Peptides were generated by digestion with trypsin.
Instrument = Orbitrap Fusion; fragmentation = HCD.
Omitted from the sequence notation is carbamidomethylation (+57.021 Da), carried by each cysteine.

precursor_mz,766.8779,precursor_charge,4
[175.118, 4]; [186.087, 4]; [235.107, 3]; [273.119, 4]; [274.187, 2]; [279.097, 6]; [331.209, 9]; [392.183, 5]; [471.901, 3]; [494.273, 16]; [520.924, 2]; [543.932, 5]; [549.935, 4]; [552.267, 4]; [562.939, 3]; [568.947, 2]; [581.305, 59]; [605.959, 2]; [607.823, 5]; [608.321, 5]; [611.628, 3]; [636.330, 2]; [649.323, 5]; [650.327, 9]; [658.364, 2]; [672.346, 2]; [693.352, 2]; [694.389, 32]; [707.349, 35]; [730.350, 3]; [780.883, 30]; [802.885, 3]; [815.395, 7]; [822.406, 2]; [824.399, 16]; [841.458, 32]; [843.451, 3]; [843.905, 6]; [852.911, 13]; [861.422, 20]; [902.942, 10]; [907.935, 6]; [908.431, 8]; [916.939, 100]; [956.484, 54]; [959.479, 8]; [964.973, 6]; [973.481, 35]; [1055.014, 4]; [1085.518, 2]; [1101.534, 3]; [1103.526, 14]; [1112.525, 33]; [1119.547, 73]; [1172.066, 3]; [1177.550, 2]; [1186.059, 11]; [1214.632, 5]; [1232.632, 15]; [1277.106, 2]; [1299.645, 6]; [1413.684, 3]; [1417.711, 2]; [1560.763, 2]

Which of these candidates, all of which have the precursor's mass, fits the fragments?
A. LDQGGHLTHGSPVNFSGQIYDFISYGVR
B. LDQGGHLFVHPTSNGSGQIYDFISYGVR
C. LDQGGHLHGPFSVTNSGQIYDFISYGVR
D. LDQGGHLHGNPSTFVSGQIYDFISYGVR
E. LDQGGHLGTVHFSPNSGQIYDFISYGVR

Answer A: LDQGGHLTHGSPVNFSGQIYDFISYGVR. Matched b and y ions stand at 34 for A, 25 for B, 25 for C, 25 for D and 25 for E.

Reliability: 0.99
Interpreted peaks:
- 175.12: y1
- 186.09: internal-QG
- 235.11: internal-FS
- 273.12: internal-SGQ
- 274.19: y2
- 279.10: internal-YD
- 331.21: y3
- 392.18: internal-IYD
- 471.90: b14(3+)
- 494.27: y4
- 520.92: b15(3+)
- 549.94: b16(3+)
- 552.27: b11(2+)
- 568.95: b17(3+)
- 581.31: y5
- 611.63: b18(3+)
- 649.32: b19(3+)
- 650.33: b13(2+)
- 694.39: y6
- 707.35: b14(2+)
- 780.88: b15(2+)
- 815.40: b16-18(2+)
- 822.41: b8
- 824.40: b16(2+)
- 841.46: y7
- 843.91: b17-18(2+)
- 852.91: b17(2+)
- 907.94: b18-18(2+)
- 908.43: b18-17(2+)
- 916.94: b18(2+)
- 956.48: y8
- 959.48: b9
- 964.97: b19-17(2+)
- 973.48: b19(2+)
- 1055.01: b20(2+)
- 1085.52: b11-18
- 1101.53: y9-18
- 1103.53: b11
- 1112.53: b21(2+)
- 1119.55: y9
- 1177.55: b22-17(2+)
- 1186.06: b22(2+)
- 1214.63: y10-18
- 1232.63: y10
- 1277.11: b24-18(2+)
- 1299.65: b13
- 1413.68: b14
- 1417.71: y12
- 1560.76: b15